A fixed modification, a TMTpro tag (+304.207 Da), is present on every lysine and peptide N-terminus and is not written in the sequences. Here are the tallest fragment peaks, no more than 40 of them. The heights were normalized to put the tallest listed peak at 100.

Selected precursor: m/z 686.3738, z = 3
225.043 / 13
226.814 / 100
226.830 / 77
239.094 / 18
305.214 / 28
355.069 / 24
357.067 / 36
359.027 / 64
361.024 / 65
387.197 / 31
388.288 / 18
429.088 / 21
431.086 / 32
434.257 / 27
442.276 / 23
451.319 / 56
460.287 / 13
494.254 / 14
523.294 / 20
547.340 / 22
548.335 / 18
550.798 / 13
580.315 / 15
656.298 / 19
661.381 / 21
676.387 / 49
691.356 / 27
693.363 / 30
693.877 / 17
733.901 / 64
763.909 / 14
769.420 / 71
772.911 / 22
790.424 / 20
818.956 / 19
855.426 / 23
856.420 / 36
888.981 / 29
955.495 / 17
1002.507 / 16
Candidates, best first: {"ELNEEKDAVASML": "99%"}
Modified residues: only the fixed ones
Elemental formula: C76[13C]14H151N17[15N]4O30S
Intensity explained: 28%
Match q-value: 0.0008
Protein: Malate dehydrogenase (mdh, P61973)
Precursor neutral mass: 2056.100 Da
Peak labels:
225.043 / 13 = none
226.814 / 100 = none
226.830 / 77 = none
239.094 / 18 = none
305.214 / 28 = intact tag
355.069 / 24 = none
357.067 / 36 = none
359.027 / 64 = none
361.024 / 65 = none
387.197 / 31 = none
388.288 / 18 = none
429.088 / 21 = none
431.086 / 32 = none
434.257 / 27 = b1
442.276 / 23 = none
451.319 / 56 = none
460.287 / 13 = none
494.254 / 14 = none
523.294 / 20 = none
547.340 / 22 = b2
548.335 / 18 = none
550.798 / 13 = none
580.315 / 15 = none
656.298 / 19 = none
661.381 / 21 = b3
676.387 / 49 = b6^2+
691.356 / 27 = none
693.363 / 30 = none
693.877 / 17 = none
733.901 / 64 = b7^2+
763.909 / 14 = none
769.420 / 71 = b8^2+
772.911 / 22 = none
790.424 / 20 = b4
818.956 / 19 = b9^2+
855.426 / 23 = none
856.420 / 36 = none
888.981 / 29 = b11-18^2+
955.495 / 17 = none
1002.507 / 16 = none

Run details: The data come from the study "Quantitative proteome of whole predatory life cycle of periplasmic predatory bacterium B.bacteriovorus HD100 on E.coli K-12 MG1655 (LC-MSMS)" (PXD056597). Species: Bdellovibrio bacteriovorus HD100. Conditions of this sample: strain: HD100 and K-12 MG1655; material: cell pellet; genotype: wild type; medium: Ca/HEPES buffer. Enzymatic digestion was performed using trypsin. For these measurements the instrument was Orbitrap Fusion Lumos.